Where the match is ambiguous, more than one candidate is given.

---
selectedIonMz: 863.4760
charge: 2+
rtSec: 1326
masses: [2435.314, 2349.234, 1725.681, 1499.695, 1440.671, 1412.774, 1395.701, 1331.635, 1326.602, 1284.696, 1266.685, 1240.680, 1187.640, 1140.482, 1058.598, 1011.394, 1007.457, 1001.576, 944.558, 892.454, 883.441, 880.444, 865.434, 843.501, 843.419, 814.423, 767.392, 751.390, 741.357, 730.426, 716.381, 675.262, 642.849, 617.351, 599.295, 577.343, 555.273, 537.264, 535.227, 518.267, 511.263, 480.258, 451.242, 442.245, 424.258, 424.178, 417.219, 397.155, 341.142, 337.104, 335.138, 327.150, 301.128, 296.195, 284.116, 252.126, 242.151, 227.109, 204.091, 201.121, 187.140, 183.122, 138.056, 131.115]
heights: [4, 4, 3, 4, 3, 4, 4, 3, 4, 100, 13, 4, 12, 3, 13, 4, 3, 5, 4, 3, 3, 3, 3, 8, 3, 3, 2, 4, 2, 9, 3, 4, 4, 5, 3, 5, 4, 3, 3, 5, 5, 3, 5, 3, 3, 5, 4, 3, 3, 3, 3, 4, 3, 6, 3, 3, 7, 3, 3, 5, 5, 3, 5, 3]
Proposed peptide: VTIQPEGGTIIVTQNR (confidence 99%)
Modified residues: none; Elemental formula: C74H128N22O25; Mass error: -2.7 ppm; Matched intensity: 58%; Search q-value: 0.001; From protein: SLAM family member 7 (SLAMF7, Q9NQ25); Position in protein: 61-76; Species: Homo sapiens; Residues the ladder does not order: V1-T2, I11-V12, Q14-R16
Marked peaks: 417.219 y3+, 518.267 y4+, 730.426 y6+, 843.501 y7+, 944.558 y8+, 1001.576 y9+, 1058.598 y10+, 1187.640 y11+, 1284.696 y12+, 642.849 y12++, 1412.774 y13+, 201.121 b2+, 883.441 b9+, 1266.685 y12-H2O+, 1395.701 y13-NH3+, 296.195 b3-H2O+, 424.258 b4-H2O+, 865.434 b9-H2O+, 242.151 int. IQ

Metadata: The sample comes from Homo sapiens. The sample: run type: fraction series; strain: IHW09043; material: HLA-homozygous B lymphoblastoid cells; medium: RPMI with 15% fetal bovine serum and sodium pyruvate; extract: HLA-DQ-bound peptides (SPVL3 antibody affinity eluate); fraction: RP-HPLC fraction 20. These peptides were analyzed without prior protease digestion. Instrument of acquisition: TripleTOF 5600.